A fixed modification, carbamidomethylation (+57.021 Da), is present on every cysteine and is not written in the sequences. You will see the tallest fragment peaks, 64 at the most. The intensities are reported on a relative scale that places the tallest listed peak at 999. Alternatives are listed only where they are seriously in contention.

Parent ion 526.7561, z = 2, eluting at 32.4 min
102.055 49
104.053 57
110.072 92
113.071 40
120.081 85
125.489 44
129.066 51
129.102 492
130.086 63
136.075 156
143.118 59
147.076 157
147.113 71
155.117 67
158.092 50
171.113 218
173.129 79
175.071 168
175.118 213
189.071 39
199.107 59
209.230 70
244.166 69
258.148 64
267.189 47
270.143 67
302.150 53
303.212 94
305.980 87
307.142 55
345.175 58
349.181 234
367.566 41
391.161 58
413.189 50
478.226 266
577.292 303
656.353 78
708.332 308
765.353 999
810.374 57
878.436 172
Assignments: 765.353 is y7; 708.332 is y6; 577.292 is y5; 478.226 is y4; 349.181 is y3; 171.113 is internal-LG; 175.118 is y1; 878.436 is y8; 175.071 is b2; 147.076 is a2; 270.143 is b3-H2O; 143.118 is internal-LG-CO; 345.175 is b4; 104.053 is Imm-M; 302.150 is internal-LGM; 158.092 is y1-NH3; 102.055 is Imm-E; 189.071 is internal-GM
Match: SSLGMVESSR
Est. probability: 99%
Other possibilities: none close
Calculated monoisotopic mass: 1051.4968 Da | Precursor mass error: +0.8 ppm | Protein match: GATOR2 complex protein MIOS (MIOS, Q9NXC5) | Protein positions: 462-471 | Order not fixed by the main ion series: none

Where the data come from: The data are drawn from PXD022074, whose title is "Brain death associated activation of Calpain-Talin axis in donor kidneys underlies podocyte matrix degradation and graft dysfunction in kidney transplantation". Source species: Homo sapiens. The sample: run type: fraction series; material: kidney cortex biopsy, pooled; fraction: gel slice 08. The sample was digested using trypsin. Instrument = Q Exactive HF.